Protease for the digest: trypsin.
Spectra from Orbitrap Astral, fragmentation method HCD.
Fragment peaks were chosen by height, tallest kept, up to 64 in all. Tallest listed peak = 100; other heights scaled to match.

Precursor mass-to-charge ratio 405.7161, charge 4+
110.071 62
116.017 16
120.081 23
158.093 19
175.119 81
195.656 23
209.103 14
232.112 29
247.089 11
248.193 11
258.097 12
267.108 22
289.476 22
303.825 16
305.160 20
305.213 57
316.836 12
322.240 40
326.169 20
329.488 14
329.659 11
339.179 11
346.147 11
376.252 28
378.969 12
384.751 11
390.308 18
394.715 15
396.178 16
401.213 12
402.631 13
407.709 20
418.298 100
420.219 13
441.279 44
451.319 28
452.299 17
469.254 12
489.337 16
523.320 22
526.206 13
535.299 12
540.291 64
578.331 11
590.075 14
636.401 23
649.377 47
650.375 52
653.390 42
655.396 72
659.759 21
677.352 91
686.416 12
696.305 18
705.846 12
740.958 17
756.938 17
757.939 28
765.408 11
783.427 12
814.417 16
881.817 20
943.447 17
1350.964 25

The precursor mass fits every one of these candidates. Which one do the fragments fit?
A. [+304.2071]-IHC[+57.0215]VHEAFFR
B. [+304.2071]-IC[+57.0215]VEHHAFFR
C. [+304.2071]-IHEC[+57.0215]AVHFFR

B, [+304.2071]-IC[+57.0215]VEHHAFFR. Count of matched b and y ions: 4 for A, 10 for B and 3 for C.

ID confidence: near certain
Ion assignments: y1 (175.119), y3 (469.254), y4 (540.291), y5 (677.352), y5++ (339.179), y6 (814.417), y6++ (407.709), y7 (943.447), b1 (418.298), b2 (578.331), y1-NH3 (158.093), y2-NH3 (305.160), precursor-H2O++++ (401.213), internal-C[+57.0215]VEH (526.206), H immonium (110.071), F immonium (120.081), tag ion (305.213)